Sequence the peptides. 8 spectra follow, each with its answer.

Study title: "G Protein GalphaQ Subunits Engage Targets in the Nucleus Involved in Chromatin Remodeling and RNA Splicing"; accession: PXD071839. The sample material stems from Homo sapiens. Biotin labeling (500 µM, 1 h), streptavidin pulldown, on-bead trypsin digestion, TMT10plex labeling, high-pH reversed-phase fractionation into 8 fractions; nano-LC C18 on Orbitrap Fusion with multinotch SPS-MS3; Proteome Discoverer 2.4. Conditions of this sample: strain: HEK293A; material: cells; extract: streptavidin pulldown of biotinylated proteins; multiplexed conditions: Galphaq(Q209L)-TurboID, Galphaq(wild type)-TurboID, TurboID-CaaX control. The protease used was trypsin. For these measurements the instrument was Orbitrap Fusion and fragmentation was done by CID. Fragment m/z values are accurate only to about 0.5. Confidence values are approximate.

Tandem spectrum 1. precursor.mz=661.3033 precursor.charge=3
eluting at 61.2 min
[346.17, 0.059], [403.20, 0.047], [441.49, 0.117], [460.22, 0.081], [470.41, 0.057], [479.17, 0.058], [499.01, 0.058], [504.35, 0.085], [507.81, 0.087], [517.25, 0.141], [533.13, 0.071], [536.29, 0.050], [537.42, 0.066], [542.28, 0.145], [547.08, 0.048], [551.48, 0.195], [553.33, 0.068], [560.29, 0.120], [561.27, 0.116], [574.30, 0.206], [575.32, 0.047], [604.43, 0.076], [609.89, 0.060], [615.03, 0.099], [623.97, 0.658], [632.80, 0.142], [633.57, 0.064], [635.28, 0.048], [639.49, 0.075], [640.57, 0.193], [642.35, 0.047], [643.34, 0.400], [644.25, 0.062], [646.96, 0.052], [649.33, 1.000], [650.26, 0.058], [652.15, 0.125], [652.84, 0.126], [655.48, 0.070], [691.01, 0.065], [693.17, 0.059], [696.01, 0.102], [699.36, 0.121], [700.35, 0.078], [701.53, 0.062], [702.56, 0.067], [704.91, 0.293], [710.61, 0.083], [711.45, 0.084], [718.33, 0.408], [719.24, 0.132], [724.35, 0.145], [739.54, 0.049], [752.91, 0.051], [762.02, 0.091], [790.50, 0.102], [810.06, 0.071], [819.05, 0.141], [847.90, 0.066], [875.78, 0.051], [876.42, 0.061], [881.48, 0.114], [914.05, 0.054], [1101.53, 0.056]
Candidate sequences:
* (tmtpro)-GSSYGSGGGSYGSGGGGGGGR (very likely, 90%)
PTMs: a TMTpro tag on the N-terminus
Formula: C73[13C]7H121N25[15N]2O32
Error: +1.7 ppm
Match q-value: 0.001
Termini: one end was not made by the enzyme
Matched peaks: {"346.17": "y4", "403.20": "y5", "441.49": "y11^2", "460.22": "y6", "504.35": "y13-H2O^2", "507.81": "b9^2", "517.25": "y7", "536.29": "b3", "551.48": "b10^2", "574.30": "y8", "575.32": "y8 iso1", "623.97": "b11-H2O^2", "632.80": "b11^2", "642.35": "y17^2", "643.34": "y9-H2O", "696.01": "b13-H2O^2", "699.36": "b4", "704.91": "b13^2", "718.33": "y10", "719.24": "y10 iso1", "762.02": "b15^2", "790.50": "b16^2", "819.05": "b17^2", "881.48": "y11", "1101.53": "b10"}

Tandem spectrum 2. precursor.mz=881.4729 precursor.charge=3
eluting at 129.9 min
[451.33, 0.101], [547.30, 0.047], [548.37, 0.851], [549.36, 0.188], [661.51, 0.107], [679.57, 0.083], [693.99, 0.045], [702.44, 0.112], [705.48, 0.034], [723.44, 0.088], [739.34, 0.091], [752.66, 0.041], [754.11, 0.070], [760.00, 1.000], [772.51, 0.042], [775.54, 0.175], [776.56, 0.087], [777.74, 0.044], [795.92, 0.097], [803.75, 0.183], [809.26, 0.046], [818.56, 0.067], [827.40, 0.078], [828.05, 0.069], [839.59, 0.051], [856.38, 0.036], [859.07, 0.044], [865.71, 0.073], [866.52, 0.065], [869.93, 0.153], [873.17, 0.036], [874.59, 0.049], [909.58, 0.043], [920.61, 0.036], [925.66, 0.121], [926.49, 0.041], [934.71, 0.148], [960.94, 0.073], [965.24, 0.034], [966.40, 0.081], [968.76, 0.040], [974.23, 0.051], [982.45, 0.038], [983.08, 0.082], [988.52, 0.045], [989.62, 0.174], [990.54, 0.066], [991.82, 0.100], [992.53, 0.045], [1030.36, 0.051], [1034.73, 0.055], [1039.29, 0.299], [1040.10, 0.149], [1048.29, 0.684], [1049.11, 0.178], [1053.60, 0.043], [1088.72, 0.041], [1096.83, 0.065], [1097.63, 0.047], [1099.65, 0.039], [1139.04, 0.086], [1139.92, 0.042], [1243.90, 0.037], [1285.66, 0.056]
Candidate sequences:
* FSMPGFK(tmtpro)GEGPDVDVNLPK(tmtpro) (near certain, 99%)
PTMs: a TMTpro tag on K7 and a TMTpro tag on K19
Formula: C108[13C]14H190N24[15N]4O34S
Error: -3.9 ppm
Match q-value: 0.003
Matched peaks: {"451.33": "y1", "548.37": "y2", "549.36": "y2 iso1", "661.51": "y3", "679.57": "y10^2", "760.00": "y16^3", "772.51": "y12^2", "775.54": "y4", "776.56": "y4 iso1", "803.75": "y17^3", "827.40": "b13^2", "874.59": "y5", "925.66": "b15-H2O^2", "934.71": "b15^2", "988.52": "y13^2", "989.62": "y6", "990.54": "y6 iso1", "991.82": "b16^2", "1039.29": "b17-H2O^2", "1048.29": "b17^2", "1088.72": "y7", "1099.65": "b7", "1139.04": "y16^2", "1285.66": "b9"}

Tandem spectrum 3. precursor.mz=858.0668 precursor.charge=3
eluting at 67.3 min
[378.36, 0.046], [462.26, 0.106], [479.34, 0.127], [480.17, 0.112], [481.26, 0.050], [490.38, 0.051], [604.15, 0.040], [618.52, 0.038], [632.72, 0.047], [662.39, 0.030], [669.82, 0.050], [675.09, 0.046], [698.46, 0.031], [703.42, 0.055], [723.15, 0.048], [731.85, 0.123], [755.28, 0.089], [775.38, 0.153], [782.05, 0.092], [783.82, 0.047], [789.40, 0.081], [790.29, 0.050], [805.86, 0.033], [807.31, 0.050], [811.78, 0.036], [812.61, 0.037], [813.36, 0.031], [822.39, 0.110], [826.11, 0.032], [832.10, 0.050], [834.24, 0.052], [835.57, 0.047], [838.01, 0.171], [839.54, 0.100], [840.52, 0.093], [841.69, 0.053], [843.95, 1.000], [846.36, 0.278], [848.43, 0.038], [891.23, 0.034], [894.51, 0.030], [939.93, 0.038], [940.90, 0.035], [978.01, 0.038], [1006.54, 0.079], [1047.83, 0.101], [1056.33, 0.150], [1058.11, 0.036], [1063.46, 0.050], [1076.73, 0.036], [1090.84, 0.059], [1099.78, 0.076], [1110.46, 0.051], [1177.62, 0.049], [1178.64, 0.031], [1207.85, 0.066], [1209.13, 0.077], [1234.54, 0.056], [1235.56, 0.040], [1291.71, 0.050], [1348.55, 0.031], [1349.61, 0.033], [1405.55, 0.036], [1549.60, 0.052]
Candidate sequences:
* (tmtpro)-HYSSSR(cit)SGGGGGGGGC(cam)GGGGGVSSLR (very likely, 90%)
PTMs: a TMTpro tag on the N-terminus, citrullination on R6 and carbamidomethylation on C16
Formula: C95[13C]7H163N35[15N]2O39S
Error: -0.8 ppm
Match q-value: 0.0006
Matched peaks: {"462.26": "y4", "669.82": "b11^2", "703.42": "y18^2", "731.85": "y19^2", "755.28": "b14^2", "783.82": "b15^2", "789.40": "y9", "790.29": "y9 iso1", "846.36": "y10", "848.43": "b5-H2O", "978.01": "b20^2", "1056.33": "b22^2", "1063.46": "y12", "1110.46": "b7", "1177.62": "y14", "1178.64": "y14 iso1", "1234.54": "y15", "1235.56": "y15 iso1", "1291.71": "y16", "1348.55": "y17", "1349.61": "y17 iso1", "1405.55": "y18"}

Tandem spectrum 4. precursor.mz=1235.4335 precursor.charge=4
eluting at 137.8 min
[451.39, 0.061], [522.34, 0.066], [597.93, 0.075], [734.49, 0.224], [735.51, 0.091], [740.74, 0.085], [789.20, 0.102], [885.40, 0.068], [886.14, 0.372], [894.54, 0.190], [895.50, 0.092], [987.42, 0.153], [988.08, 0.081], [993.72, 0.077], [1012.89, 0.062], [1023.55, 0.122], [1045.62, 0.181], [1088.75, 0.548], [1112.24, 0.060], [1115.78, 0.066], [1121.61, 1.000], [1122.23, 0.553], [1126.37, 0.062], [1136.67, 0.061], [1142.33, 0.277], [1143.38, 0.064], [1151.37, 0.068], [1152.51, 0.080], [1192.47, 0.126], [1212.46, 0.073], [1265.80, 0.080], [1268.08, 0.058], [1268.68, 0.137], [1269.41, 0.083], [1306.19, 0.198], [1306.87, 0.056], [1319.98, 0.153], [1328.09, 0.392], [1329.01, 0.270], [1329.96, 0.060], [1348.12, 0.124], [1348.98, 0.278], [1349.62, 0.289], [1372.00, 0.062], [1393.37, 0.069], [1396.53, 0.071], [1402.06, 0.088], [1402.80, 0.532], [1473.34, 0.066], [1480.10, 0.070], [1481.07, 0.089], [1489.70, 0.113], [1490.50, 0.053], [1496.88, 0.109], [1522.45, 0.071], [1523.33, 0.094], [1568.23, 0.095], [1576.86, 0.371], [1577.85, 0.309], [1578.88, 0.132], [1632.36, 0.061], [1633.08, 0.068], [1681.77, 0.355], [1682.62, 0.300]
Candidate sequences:
* (tmtpro)-VK(tmtpro)GDADVSVPK(tmtpro)LEGDLTGPSVGVEVPDVELEC(cam)PDAK(tmtpro) isolated at M+1 (near certain, 99%)
PTMs: a TMTpro tag on the N-terminus, a TMTpro tag on K2, a TMTpro tag on K11, carbamidomethylation on C32 and a TMTpro tag on K36
Formula: C192[13C]28H362N44[15N]8O71S
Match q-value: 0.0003
Matched peaks: {"451.39": "y1", "522.34": "y2", "597.93": "b6^2", "734.49": "y4", "735.51": "y4 iso1", "740.74": "b9^2 or y10^2", "789.20": "b10^2 or y11^2", "894.54": "y5", "895.50": "y5 iso1", "1023.55": "y6", "1045.62": "b23^3", "1088.75": "b24^3", "1121.61": "y26^3 or b25^3", "1126.37": "b13^2", "1136.67": "y7", "1142.33": "y19-H2O^2", "1151.37": "y19^2", "1212.46": "b15^2", "1265.80": "y8 or a7", "1306.87": "y22-H2O^2", "1348.12": "b18^2", "1348.98": "b31^3 or y33^3", "1396.53": "b19^2", "1489.70": "b21^2", "1496.88": "b35^3", "1576.86": "y11", "1577.85": "y11 iso1", "1681.77": "b25^2 or y26^2"}

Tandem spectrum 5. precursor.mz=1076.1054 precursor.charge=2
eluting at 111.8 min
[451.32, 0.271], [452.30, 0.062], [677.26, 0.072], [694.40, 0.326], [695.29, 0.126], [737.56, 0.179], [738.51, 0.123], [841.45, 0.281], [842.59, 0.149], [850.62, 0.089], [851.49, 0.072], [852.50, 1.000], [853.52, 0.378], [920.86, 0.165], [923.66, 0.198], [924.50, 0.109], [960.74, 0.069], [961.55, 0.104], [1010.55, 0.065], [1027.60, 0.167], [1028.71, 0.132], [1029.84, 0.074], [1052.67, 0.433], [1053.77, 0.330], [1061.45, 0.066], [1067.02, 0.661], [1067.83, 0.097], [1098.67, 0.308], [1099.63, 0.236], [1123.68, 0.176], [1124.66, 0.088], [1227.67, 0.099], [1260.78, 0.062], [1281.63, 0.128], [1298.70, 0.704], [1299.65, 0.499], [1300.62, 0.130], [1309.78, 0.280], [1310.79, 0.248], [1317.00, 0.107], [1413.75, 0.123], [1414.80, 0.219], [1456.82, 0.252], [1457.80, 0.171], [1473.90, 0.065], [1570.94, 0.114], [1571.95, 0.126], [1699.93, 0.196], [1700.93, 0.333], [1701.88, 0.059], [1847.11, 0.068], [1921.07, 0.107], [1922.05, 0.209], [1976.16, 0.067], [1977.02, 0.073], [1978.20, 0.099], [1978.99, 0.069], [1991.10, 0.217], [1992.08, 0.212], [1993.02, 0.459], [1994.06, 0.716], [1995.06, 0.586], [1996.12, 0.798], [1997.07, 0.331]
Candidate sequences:
* (tmtpro)-K(tmtpro)DAEAWFNEK(tmtpro) isolated at M+1 (near certain, 99%)
PTMs: a TMTpro tag on the N-terminus, a TMTpro tag on K1 and a TMTpro tag on K10
Formula: C80[13C]21H155N17[15N]6O27
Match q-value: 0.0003
Matched peaks: {"451.32": "y1", "452.30": "y1 iso1", "677.26": "y3-NH3", "694.40": "y3", "695.29": "y3 iso1", "737.56": "b1", "841.45": "y4", "842.59": "y4 iso1", "850.62": "b9^2", "852.50": "b2", "853.52": "b2 iso1", "923.66": "b3", "924.50": "b3 iso1", "1010.55": "y5-NH3", "1027.60": "y5", "1028.71": "y5 iso1", "1052.67": "b4", "1053.77": "b4 iso1", "1067.02": "prec-H2O^2", "1098.67": "y6", "1099.63": "y6 iso1", "1123.68": "b5", "1124.66": "b5 iso1", "1227.67": "y7", "1281.63": "y8-NH3", "1298.70": "y8", "1299.65": "y8 iso1", "1309.78": "b6", "1310.79": "b6 iso1", "1413.75": "y9", "1456.82": "b7", "1457.80": "b7 iso1", "1570.94": "b8", "1571.95": "b8 iso1", "1699.93": "b9"}

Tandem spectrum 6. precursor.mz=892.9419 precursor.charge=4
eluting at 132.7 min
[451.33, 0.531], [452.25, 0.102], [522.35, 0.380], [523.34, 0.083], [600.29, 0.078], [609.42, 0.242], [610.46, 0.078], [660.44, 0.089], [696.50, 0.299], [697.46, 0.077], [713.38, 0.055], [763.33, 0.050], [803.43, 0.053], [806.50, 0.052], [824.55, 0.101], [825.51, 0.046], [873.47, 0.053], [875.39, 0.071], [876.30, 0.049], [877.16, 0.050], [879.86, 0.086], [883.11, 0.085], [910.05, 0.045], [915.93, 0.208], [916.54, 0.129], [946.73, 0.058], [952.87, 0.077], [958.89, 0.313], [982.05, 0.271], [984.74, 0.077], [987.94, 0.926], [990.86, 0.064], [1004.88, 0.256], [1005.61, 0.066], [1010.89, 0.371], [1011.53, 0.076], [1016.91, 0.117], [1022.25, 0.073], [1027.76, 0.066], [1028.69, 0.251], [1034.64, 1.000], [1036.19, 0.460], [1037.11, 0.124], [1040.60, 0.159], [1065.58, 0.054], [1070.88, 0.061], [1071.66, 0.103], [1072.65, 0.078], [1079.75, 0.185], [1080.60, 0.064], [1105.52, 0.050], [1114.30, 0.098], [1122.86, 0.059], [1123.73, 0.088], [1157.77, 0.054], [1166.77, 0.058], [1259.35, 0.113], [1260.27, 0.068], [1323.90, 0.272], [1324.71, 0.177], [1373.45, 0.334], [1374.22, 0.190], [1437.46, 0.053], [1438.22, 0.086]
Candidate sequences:
* DIENQYETQITQIEHEVSSSGQEVQSSAK(tmtpro) (near certain, 99%)
PTMs: a TMTpro tag on K29
Formula: C143[13C]7H239N39[15N]2O59
Error: +6.9 ppm
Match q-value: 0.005
Matched peaks: {"451.33": "y1", "452.25": "y1 iso1", "522.35": "y2", "523.34": "y2 iso1", "600.29": "b5", "609.42": "y3", "610.46": "y3 iso1", "696.50": "y4", "697.46": "y4 iso1", "763.33": "b6", "806.50": "y5-H2O", "824.55": "y5", "825.51": "y5 iso1", "875.39": "b7-NH3", "876.30": "b7-NH3 iso1", "1034.64": "y7-H2O", "1036.19": "b17^2", "1079.75": "b18^2", "1114.30": "y27^3 or b19-H2O^2", "1166.77": "b20^2", "1259.35": "b22^2", "1323.90": "b23^2", "1324.71": "y10", "1373.45": "b24^2"}

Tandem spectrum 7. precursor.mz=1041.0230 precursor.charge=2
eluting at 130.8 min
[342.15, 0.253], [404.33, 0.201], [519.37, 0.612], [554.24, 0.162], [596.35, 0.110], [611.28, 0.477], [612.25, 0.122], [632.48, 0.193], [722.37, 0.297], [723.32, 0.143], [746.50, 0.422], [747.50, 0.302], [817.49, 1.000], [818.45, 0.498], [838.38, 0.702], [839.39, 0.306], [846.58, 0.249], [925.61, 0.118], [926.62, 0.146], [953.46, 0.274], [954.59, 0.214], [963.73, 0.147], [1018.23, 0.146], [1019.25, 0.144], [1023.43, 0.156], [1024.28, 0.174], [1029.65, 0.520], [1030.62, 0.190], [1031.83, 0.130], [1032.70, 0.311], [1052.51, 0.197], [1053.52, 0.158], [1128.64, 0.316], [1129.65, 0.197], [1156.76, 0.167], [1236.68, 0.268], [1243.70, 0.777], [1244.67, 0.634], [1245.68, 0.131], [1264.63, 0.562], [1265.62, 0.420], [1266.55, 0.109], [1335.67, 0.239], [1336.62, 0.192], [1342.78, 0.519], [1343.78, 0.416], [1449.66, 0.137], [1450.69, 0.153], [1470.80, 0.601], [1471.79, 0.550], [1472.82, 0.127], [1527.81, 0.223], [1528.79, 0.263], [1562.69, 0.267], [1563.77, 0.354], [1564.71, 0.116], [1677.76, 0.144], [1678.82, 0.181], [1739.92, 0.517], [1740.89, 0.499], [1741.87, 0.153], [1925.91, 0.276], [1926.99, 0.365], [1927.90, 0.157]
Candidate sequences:
* (tmtpro)-VDINAPDVDVQGPDWH (near certain, 99%)
PTMs: a TMTpro tag on the N-terminus
Formula: C86[13C]7H138N22[15N]2O30
Error: +6.2 ppm
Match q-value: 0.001
Termini: one end was not made by the enzyme
Matched peaks: {"342.15": "y2", "404.33": "b1", "519.37": "b2", "554.24": "y4", "611.28": "y5", "612.25": "y5 iso1", "632.48": "b3", "722.37": "y6-NH3", "723.32": "y6-NH3 iso1", "746.50": "b4", "817.49": "b5", "818.45": "b5 iso1", "838.38": "y7", "839.39": "y7 iso1", "953.46": "y8", "1029.65": "b7", "1030.62": "b7 iso1", "1052.51": "y9", "1053.52": "y9 iso1", "1128.64": "b8", "1129.65": "b8 iso1", "1243.70": "b9", "1244.67": "b9 iso1", "1264.63": "y11", "1265.62": "y11 iso1", "1335.67": "y12", "1336.62": "y12 iso1", "1342.78": "b10", "1343.78": "b10 iso1", "1449.66": "y13", "1450.69": "y13 iso1", "1470.80": "b11", "1471.79": "b11 iso1", "1527.81": "b12", "1528.79": "b12 iso1", "1562.69": "y14", "1677.76": "y15", "1678.82": "y15 iso1", "1739.92": "b14", "1740.89": "b14 iso1", "1925.91": "b15", "1926.99": "b15 iso1"}

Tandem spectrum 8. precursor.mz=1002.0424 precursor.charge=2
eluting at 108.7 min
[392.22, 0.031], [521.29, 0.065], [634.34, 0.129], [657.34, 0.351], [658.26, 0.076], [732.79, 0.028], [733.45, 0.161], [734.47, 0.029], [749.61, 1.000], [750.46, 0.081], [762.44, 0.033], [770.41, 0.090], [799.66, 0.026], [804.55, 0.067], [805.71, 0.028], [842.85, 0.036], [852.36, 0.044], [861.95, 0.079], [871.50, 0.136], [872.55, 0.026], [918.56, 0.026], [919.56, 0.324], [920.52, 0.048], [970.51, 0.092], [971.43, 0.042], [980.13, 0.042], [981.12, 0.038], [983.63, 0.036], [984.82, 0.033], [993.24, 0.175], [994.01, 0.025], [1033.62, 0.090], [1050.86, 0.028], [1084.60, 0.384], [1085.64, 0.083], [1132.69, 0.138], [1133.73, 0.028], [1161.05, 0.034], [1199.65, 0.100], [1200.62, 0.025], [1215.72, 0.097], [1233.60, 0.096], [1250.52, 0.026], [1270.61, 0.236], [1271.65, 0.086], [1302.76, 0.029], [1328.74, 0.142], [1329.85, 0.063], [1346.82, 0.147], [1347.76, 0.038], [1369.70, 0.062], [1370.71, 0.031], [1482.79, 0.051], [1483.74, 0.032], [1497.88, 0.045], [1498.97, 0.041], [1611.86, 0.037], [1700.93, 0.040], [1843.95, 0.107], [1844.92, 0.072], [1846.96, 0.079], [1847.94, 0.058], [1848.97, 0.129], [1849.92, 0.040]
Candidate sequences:
* (tmtpro)-SELVAN(deam)NVTLPAGEQR (very likely, 85%)
* (tmtpro)-SELVANN(deam)VTLPAGEQR (long shot, 15%)
The peaks do not settle the modification site.
PTMs: a TMTpro tag on the N-terminus and deamidation on N6
Formula: C79[13C]7H144N22[15N]2O30
Error: +2.3 ppm
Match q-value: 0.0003
Matched peaks under the best match: {"392.22": "b1", "521.29": "b2", "634.34": "b3", "657.34": "y6", "658.26": "y6 iso1", "733.45": "b4", "734.47": "b4 iso1", "770.41": "y7", "804.55": "b5", "805.71": "b5 iso1", "871.50": "y8", "872.55": "y8 iso1", "919.56": "b6", "920.52": "b6 iso1", "970.51": "y9", "971.43": "y9 iso1", "993.24": "prec-H2O^2", "1033.62": "b7", "1084.60": "y10", "1085.64": "y10 iso1", "1132.69": "b8", "1133.73": "b8 iso1", "1199.65": "y11", "1200.62": "y11 iso1", "1215.72": "b9-H2O", "1233.60": "b9", "1270.61": "y12", "1271.65": "y12 iso1", "1328.74": "b10-H2O", "1346.82": "b10", "1347.76": "b10 iso1", "1369.70": "y13", "1370.71": "y13 iso1", "1482.79": "y14", "1483.74": "y14 iso1", "1497.88": "b12-NH3", "1498.97": "b12-NH3 iso1", "1611.86": "y15", "1700.93": "b14"}